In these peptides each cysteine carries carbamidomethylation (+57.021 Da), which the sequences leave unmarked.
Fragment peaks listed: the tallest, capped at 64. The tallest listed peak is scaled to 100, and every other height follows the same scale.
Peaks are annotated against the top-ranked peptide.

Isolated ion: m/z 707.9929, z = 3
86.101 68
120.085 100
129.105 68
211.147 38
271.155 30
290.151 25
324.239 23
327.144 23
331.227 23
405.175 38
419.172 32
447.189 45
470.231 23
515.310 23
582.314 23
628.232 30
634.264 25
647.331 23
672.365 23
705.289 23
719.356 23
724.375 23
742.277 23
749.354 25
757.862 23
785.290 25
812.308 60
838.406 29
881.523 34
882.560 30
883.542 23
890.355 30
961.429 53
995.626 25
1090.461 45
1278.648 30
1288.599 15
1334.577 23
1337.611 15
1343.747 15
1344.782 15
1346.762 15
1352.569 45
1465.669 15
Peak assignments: 290.151: y2 +DR | 405.175: y3 +D | 961.429: y8 | 1090.461: y9 +E | 1465.669: y12 +IYV | 838.406: y14++ +PL | 1334.577: y11-H2O
Match: [-17.0265]-QMGFPLIYVEAEQVEDDR
Estimated confidence: very likely
Modifications: cyclisation to pyroglutamate on the N-terminus | Elemental formula: C94H140N22O32S | Precursor mass error: -7.3 ppm | Bond coverage: 6 of 17 | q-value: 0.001 | Source protein: Puromycin-sensitive aminopeptidase (NPEPPS, P55786) | Organism: Homo sapiens | Order not shown by the fragments: Q1-F4, P5-L6, I7-V9, A11-E15, D17-R18

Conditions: Sample: Homo sapiens. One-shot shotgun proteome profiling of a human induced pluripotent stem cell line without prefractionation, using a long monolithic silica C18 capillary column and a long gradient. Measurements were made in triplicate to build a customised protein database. Experimental condition: strain: 201B7 induced pluripotent stem cell line (passage 32); material: cell lysate tryptic digest. Proteins were digested with trypsin. Measured on TripleTOF 5600.